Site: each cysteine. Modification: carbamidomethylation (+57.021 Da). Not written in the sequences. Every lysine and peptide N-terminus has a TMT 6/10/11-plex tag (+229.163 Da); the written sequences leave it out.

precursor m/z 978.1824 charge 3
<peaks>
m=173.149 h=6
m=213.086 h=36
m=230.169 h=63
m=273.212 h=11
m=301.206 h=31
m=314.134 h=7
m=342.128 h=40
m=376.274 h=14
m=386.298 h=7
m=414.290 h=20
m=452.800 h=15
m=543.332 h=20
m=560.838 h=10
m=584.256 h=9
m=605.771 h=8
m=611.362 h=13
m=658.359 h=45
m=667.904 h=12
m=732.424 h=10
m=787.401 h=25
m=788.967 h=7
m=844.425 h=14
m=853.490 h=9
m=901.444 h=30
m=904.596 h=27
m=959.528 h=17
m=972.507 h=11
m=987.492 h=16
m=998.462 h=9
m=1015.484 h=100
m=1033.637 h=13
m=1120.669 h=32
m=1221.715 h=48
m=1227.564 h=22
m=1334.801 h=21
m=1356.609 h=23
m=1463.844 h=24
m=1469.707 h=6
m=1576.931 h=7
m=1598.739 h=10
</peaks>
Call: AIEDEGGNPDEIEITSEGNKK (99%)
PTMs: only the fixed ones
Mass error: -1.0 ppm
Intensity explained: 97%
Backbone bonds with an ion: 17 of 20
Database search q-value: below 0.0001
Species: Homo sapiens
Order not fixed by the main ion series: P9-D10, G18-K20
Explained peaks: internal PD 213.086; intact tag 230.169; a1 273.212; b1 301.206; internal PDE 342.128; y1 376.274; a2 386.298; b2 414.290; y4^2+ 452.800; b3 543.332; y6^2+ 560.838; internal PDEIE 584.256; y7^2+ 611.362; b4 658.359; y8^2+ 667.904; y9^2+ 732.424; b5 787.401; y10^2+ 788.967; b6 844.425; y11^2+ 853.490; b7 901.444; y4 904.596; y13^2+ 959.528; precursor-NH3^3+ 972.507; a8 987.492; b8-NH3 998.462; b8 1015.484; y5 1033.637; y6 1120.669; y7 1221.715; b10 1227.564; y8 1334.801; b11 1356.609; y9 1463.844; y10 1576.931; b13 1598.739

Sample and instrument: The sample analysed here came from Homo sapiens. The protein sample was treated with trypsin for digestion. Measured on Orbitrap Fusion (HCD).